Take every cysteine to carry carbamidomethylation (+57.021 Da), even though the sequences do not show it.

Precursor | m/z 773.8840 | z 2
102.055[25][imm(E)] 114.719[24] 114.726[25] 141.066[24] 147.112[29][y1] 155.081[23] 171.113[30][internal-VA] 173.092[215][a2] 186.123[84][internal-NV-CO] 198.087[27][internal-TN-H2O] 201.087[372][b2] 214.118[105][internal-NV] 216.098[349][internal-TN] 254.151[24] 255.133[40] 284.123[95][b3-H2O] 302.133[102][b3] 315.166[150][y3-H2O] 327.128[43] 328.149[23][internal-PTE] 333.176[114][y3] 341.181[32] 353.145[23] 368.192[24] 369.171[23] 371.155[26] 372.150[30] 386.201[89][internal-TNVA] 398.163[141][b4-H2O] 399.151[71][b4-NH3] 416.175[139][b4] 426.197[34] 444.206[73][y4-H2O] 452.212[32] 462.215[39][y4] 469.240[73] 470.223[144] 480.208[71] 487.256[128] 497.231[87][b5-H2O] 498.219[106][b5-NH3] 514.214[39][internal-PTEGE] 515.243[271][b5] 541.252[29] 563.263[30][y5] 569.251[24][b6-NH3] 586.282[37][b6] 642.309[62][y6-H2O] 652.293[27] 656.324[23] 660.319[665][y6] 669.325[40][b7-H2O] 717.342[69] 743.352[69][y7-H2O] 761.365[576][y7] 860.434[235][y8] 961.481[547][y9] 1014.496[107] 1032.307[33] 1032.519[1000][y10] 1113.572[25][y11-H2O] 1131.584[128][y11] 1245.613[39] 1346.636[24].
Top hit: AETNVATVTPTEGEK 99%
Molecular formula: C64H107N17O27 | Calculated monoisotopic mass: 1545.7522 Da | Precursor error: +0.8 ppm | Explained intensity: 84% | Cleavages seen: 12 of 14 | Source protein: Uncharacterized protein DDB_G0288133 (DDB_G0288133, Q54JD4) | Location: 135-149 | Protein's organism: Dictyostelium discoideum | Neutral mass: 1545.753 Da | Residues whose order the peaks leave open: A1-E2, G13-E14

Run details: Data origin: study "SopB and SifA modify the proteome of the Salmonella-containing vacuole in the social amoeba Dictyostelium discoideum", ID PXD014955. The study's record names Dictyostelium discoideum and Salmonella enterica subsp. enterica serovar Typhimurium str. 14028S. The study asks how the Salmonella Typhimurium effectors SopB and SifA remodel the Salmonella-containing vacuole in the amoeba Dictyostelium discoideum. Fractions enriched in the vacuoles were isolated from amoebae infected with wild-type, sopB or sifA bacteria and analysed by gel-fractionated shotgun proteomics. Recorded for this sample: fraction: gel slice 7. Digest: trypsin. The peptide ions were fragmented by HCD; the mass spectrometer was Q Exactive.